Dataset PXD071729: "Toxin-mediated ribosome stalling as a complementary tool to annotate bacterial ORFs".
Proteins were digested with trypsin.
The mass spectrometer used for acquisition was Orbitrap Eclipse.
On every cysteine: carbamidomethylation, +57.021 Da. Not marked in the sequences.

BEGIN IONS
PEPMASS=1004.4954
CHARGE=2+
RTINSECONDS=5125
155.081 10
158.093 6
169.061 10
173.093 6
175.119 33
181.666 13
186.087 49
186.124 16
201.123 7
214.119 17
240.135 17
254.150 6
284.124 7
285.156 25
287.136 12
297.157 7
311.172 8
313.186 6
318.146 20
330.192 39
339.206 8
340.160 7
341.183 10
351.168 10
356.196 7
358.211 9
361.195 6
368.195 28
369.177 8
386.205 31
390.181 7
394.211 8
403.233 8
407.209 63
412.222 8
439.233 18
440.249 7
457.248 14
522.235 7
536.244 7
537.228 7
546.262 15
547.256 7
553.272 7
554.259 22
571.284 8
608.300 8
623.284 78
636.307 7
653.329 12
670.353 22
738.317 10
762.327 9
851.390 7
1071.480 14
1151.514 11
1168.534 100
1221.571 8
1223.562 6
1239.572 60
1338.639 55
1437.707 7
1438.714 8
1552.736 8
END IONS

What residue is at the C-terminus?
R (arginine).

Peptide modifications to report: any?
None.

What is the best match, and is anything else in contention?
1. ANVTANVVAPGYIDTDMTR - very high

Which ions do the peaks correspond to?
155.081 [int(PG)] | 158.093 [a(2)] | 169.061 [b(2)-17] | 173.093 [int(TA)] | 175.119 [y(1)] | 186.087 [b(2)] | 186.124 [int(NV-28)] | 201.123 [int(VT)] | 214.119 [int(NV)] | 285.156 [b(3)] | 287.136 [int(TAN)] | 313.186 [int(NVV)] | 318.146 [int(PGY)] | 358.211 [a(4)] | 368.195 [b(4)-18] | 369.177 [b(4)-17] | 386.205 [b(4)] | 390.181 [y(3)-17] | 407.209 [y(3)] | 439.233 [b(5)-18] | 522.235 [y(4)] | 536.244 [y(9)^2+] | 553.272 [b(6)-18] | 554.259 [b(6)-17] | 571.284 [b(6)] | 623.284 [y(5)] | 653.329 [b(7)-17] | 670.353 [b(7)] | 738.317 [y(6)] | 851.390 [y(7)] | 1071.480 [y(9)] | 1151.514 [y(10)-17] | 1168.534 [y(10)] | 1221.571 [y(11)-18] | 1239.572 [y(11)] | 1338.639 [y(12)] | 1437.707 [y(13)] | 1438.714 [y(13) 13C]